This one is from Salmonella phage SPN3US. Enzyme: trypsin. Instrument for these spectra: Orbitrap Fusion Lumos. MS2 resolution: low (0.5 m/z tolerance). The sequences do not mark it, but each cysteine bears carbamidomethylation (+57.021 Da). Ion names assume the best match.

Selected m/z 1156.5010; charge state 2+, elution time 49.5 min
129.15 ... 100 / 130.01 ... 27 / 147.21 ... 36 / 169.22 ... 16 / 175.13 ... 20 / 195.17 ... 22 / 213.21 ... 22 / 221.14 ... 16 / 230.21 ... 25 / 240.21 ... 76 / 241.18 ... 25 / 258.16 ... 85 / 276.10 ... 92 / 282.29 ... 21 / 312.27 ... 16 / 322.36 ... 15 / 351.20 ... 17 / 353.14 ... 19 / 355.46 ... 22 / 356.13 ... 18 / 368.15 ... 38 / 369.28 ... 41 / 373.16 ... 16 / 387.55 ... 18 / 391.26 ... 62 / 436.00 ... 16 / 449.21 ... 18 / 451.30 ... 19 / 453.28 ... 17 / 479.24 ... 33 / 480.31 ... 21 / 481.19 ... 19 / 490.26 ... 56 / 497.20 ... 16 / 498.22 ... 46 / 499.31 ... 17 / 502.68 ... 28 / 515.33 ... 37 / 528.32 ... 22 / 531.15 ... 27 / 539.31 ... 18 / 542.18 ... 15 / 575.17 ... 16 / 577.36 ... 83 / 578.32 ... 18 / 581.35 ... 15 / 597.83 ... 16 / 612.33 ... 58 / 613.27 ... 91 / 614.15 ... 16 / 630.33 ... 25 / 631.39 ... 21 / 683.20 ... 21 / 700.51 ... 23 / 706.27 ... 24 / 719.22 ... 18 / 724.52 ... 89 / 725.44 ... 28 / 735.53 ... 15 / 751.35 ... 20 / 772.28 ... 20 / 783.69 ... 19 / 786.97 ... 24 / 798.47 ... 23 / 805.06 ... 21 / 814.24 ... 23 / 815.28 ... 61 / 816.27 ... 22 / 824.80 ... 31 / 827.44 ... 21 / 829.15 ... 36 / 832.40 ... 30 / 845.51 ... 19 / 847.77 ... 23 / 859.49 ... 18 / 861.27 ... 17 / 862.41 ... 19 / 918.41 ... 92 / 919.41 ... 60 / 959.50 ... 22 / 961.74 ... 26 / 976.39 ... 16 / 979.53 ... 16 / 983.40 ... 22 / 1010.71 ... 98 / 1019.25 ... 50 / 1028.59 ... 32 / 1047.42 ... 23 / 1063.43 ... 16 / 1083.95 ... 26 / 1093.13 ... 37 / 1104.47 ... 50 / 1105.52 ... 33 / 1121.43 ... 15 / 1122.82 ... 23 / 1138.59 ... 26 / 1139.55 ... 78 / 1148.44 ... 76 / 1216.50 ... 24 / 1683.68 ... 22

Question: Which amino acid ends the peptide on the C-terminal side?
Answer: K (lysine).

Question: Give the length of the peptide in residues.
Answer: It contains 20 residues.

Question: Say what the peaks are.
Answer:
147.21 y1+ +K
276.10 y2+ +E
391.26 y3+ +D
490.26 y4+ +V
577.36 y5+ +S
724.52 y6+ +F
918.41 y8+ +GH
1047.42 y9+ +E
1104.47 y10+ +G
798.47 y14++
258.16 b2+ +QE
515.33 b4+ +KE
630.33 b5+ +D
832.40 b7+ +SD
129.15 y1-H2O+
240.21 b2-H2O+
368.15 b3-H2O+
369.28 b3-NH3+
497.20 b4-H2O+
498.22 b4-NH3+
612.33 b5-H2O+
613.27 b5-NH3+
815.28 b7-NH3+
1063.43 b9-NH3+
230.21 a2+
1019.25 b18++ or y18-H2O++
499.31 b4-NH3+ isotope
578.32 y5+ isotope
614.15 b5-NH3+ isotope
725.44 y6+ isotope
816.27 b7-NH3+ isotope
919.41 y8+ isotope
1105.52 y10+ isotope

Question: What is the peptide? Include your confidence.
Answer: QEKEDSDTFQGEGHFSVDEK, probability 99%

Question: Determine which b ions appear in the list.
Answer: b2, b4, b5 and b7.

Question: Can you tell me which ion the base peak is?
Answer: Identity of m/z 129.15: y1-H2O+ - the last residue (K), charge 1+ after loss of water.

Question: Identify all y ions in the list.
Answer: y1, y2, y3, y4, y5, y6, y8, y9, y10 and y14.